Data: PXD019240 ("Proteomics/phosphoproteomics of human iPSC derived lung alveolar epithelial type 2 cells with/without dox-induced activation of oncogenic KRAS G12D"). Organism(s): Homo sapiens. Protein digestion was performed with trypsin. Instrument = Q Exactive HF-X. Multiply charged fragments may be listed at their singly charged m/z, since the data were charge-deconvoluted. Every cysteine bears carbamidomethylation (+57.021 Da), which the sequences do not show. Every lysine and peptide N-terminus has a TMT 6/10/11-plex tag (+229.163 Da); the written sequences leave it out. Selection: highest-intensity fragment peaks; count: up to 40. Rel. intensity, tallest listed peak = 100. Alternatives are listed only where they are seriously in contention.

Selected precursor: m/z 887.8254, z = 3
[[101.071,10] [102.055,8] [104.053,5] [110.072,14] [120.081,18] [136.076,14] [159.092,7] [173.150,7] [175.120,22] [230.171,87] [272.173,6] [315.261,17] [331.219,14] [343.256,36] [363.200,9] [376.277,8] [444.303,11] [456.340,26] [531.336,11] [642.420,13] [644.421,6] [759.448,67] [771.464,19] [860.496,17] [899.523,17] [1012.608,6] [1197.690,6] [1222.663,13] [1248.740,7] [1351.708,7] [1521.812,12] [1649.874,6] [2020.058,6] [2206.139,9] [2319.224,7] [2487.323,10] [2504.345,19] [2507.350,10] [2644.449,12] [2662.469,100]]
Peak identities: 175.120 [y1 +R]; 363.200 [y3 +TS]; 1222.663 [y9]; 1351.708 [y10 +E]; 1521.812 [y12 +GL]; 1649.874 [y13 +Q]; 2020.058 [y16 +EQL]; 2206.139 [y17 +W]; 2319.224 [y18 +L]; 343.256 [b1 +L]; 456.340 [b2 +L]; 642.420 [b3 +W]; 771.464 [b4 +E]; 899.523 [b5 +Q]; 1012.608 [b6 +L]; 1197.690 [b8 +QG]; 315.261 [a1]; 101.071 [imm Q]; 102.055 [imm E]; 159.092 [imm W]; 230.171 [intact tag]
Proposed peptide: LLWEQLQGLESSKQAETSR (confidence 0.99)
Mods: only the fixed ones; Molecular formula: C111[13C]8H195N29[15N]2O37; Calculated monoisotopic mass: 2660.4539 Da; Explained intensity: 49%; Bond coverage: 12 of 18; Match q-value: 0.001; Species: Homo sapiens